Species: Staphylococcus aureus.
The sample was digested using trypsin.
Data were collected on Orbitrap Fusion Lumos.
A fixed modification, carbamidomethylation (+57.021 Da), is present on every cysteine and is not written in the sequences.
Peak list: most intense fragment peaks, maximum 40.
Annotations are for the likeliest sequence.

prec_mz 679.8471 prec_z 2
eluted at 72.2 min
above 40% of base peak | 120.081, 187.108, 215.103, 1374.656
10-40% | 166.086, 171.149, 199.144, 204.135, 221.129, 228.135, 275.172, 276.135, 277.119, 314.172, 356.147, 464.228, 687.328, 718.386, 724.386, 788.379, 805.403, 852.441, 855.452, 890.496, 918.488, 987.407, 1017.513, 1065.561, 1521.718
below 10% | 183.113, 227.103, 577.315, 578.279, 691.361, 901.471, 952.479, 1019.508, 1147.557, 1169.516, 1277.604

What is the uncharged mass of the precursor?
It comes to 1357.680 Da, via (m/z − 1.00728) × 2.

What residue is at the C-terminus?
Phenylalanine, written F.

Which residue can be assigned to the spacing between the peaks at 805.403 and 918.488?
A difference of 113.085 is observed; it matches leucine or isoleucine (L/I), residue mass 113.084.

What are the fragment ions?
- immonium F, 120.08
- y2-H2O, 276.14
- b7, 805.40
- b8, 918.49
- b9, 1065.56
- y2-NH3, 277.12
- b2, 228.14
- y8, 1017.51
- int PTHQ, 464.23
- b7-NH3, 788.38
- y1, 166.09
- int PTHQLF, 724.39
- int PTHQL, 577.32
- b8-NH3, 901.47

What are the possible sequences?
INNPTHQLFQF
Confidence in the match: 0.99

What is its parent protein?
Signal transduction protein TRAP (traP, Q7A2Q4), residues 19 to 29.

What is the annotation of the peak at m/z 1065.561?
That peak, m/z 1065.561, is b9: the first 9 residues (INNPTHQLF), charge 1+.

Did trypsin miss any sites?
No, none.